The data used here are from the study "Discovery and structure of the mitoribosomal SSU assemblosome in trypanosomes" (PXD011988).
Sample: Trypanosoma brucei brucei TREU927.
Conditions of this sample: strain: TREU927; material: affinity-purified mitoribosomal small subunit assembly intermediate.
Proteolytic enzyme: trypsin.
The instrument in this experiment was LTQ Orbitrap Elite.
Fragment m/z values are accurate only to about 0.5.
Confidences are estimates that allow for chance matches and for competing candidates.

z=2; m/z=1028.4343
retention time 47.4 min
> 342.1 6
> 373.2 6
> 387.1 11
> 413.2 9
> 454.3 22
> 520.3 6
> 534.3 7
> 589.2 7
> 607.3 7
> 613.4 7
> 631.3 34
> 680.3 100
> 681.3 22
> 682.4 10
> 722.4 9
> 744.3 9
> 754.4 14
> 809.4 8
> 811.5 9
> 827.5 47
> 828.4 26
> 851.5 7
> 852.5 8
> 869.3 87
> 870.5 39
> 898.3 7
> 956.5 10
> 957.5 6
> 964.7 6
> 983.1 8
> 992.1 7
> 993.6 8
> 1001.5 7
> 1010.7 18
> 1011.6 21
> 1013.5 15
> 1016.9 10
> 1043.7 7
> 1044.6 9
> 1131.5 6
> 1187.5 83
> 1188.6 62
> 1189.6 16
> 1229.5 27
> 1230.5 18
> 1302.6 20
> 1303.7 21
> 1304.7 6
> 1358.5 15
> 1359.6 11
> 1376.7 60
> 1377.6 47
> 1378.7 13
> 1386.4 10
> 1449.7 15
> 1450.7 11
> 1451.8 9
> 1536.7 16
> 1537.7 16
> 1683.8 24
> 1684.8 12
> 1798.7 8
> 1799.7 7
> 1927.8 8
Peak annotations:
454.3,y3 +C[+57.0215]FK
680.3,y5 +PE
827.5,y6 +F
956.5,y7 +E
1043.7,y8 +S
1187.5,y10 +GS
1302.6,y11 +D
1449.7,y12 +F
1536.7,y13 +S
1683.8,y14 +F
1798.7,y15 +D
1927.8,y16 +E
964.7,y16++
373.2,b3 +KED
520.3,b4 +F
607.3,b5 +S
754.4,b6 +F
869.3,b7 +D
1013.5,b9 +GS
1229.5,b11 +SE
1376.7,b12 +F
809.4,y6-H2O
589.2,b5-H2O
851.5,b7-H2O
852.5,b7-NH3
1358.5,b12-H2O
681.3,y5 13C
828.4,y6 13C
870.5,b7 13C
957.5,y7 13C
1188.6,y10 13C
1230.5,b11 13C
1377.6,b12 13C
1450.7,y12 13C
1537.7,y13 13C
1684.8,y14 13C
1799.7,y15 13C
Suggested sequence: KEDFSFDGSSEFPEC[+57.0215]FK, firm
Chemical formula: C92H126N20O32S
Mass error: -1.3 ppm
Protein match: RNA editing associated helicase 2 (REH2, Q581T1)
Position in protein: 59-75
Protein's organism: Trypanosoma brucei
Observed mass: 2054.854 Da